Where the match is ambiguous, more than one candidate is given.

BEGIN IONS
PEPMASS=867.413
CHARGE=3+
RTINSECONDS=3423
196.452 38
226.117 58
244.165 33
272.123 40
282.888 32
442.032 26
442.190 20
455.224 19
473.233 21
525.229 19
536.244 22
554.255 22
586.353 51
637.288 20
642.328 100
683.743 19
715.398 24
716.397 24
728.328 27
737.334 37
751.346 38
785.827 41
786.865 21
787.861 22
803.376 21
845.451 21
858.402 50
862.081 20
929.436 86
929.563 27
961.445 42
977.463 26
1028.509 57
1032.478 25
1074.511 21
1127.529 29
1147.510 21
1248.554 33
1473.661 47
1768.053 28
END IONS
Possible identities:
* APQVDLHSEPPSADGAVASEPNAGQR	90%
Modifications: none
Matched intensity: 33%
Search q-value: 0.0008
Organism: Sparus aurata
Measured neutral mass: 2599.217 Da
Order not shown by the fragments: A1-E9, P11-G15, S19-E20, P21-R26
Peaks accounted for:
- 642.328: y6
- 858.402: y8
- 929.436: y9
- 1028.509: y10
- 977.463: b9
- 1074.511: b10
- 751.346: b15^2
- 786.865: b16^2
- 803.376: y17-H2O^2
- 525.229: internal PPSADG

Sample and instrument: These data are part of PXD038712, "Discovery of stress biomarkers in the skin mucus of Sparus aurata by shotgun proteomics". Species: Sparus aurata. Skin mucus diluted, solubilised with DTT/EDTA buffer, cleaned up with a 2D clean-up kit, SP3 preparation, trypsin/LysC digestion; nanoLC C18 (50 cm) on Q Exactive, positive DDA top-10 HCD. Sample details: material: skin mucus; treatment: repeated net-handling. Protease: trypsin. Source instrument: Q Exactive.